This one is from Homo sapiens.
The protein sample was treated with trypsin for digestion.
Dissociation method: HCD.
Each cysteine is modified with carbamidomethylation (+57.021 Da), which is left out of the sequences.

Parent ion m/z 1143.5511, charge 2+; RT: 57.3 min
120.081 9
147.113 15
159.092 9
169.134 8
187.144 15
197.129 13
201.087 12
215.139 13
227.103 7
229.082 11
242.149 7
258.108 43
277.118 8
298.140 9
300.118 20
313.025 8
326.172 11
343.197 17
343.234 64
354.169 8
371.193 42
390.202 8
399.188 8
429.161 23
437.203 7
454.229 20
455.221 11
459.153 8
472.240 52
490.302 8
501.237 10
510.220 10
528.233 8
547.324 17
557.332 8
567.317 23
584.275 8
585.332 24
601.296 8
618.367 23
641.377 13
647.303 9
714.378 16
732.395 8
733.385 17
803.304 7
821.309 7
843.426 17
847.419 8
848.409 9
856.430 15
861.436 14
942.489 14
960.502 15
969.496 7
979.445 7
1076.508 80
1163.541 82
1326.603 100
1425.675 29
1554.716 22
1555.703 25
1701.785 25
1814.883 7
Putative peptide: TIQELFEVYSPMDDAGFPVK
Confidence in the match: 99%
Mods: none | Molecular formula: C105H156N22O33S | Theoretical neutral mass: 2285.0926 Da | Error: -2.2 ppm | Intensity explained: 73% | Order not fixed by the main ion series: T1-I2, P11-M12, P18-V19
Marked peaks:
  1326.603 y12
  1163.541 y11
  1076.508 y10
  343.234 y3
  472.240 b4
  258.108 int. QE
  371.193 int. IQE
  1425.675 y13
  1701.785 y15
  618.367 y6
  567.317 b5-H2O
  1554.716 y14
  454.229 b4-H2O
  733.385 y7
  843.426 b7-H2O
  343.197 b3
  547.324 y5
  714.378 b6-H2O
  960.502 b8
  187.144 a2
  147.113 y1
  861.436 b7
  942.489 b8-H2O
  197.129 b2-H2O
  215.139 b2
  326.172 b3-NH3
  848.409 y8
  120.081 F immonium
  459.153 int. PMDD
  277.118 int. FE
  390.202 int. ELF
  732.395 b6
  490.302 y4
  242.149 int. IQ
  1814.883 y16